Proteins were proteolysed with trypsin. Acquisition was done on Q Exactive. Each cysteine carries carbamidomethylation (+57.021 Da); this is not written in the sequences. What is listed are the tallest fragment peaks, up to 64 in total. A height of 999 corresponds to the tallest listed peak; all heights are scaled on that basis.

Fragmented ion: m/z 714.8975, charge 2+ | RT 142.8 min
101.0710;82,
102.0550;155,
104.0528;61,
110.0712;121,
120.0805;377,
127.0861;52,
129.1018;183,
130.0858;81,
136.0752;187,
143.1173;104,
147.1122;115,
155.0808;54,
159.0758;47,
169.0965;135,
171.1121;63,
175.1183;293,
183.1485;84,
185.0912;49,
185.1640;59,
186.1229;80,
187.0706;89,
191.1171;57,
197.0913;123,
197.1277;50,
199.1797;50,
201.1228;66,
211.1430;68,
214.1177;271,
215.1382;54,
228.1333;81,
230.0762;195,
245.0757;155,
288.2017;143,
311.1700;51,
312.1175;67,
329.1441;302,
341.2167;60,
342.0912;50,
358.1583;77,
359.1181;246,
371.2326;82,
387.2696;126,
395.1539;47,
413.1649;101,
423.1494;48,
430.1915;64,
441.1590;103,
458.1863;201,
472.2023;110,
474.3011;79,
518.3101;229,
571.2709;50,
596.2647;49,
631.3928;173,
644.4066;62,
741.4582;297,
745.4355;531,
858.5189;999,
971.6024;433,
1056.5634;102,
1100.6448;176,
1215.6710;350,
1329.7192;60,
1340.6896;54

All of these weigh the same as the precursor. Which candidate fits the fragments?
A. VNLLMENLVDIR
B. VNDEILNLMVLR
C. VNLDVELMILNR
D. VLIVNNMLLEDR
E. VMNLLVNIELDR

Which one? B, VNDEILNLMVLR.

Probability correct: 0.99
Fragment assignments: 102.0550 is imm(E); 104.0528 is imm(M); 175.1183 is y1; 186.1229 is a2; 197.0913 is b2-NH3; 214.1177 is b2; 228.1333 is int. LN; 230.0762 is int. ND; 245.0757 is int. DE; 288.2017 is y2; 312.1175 is b3-NH3; 329.1441 is b3; 341.2167 is int. ILN; 358.1583 is int. DEI; 359.1181 is int. NDE; 387.2696 is y3; 430.1915 is a4; 441.1590 is b4-NH3; 458.1863 is b4; 472.2023 is int. NDEI; 518.3101 is y4; 571.2709 is b5; 631.3928 is y5; 745.4355 is y6; 858.5189 is y7; 971.6024 is y8; 1100.6448 is y9; 1215.6710 is y10; 1329.7192 is y11
Probably co-isolated: EGGLGEAVLSAVGEEPGIVVTR (3+, m/z 713.71): 187.0706 is b2; 474.3011 is y4; 644.4066 is y6; 741.4582 is y7; 1056.5634 is y10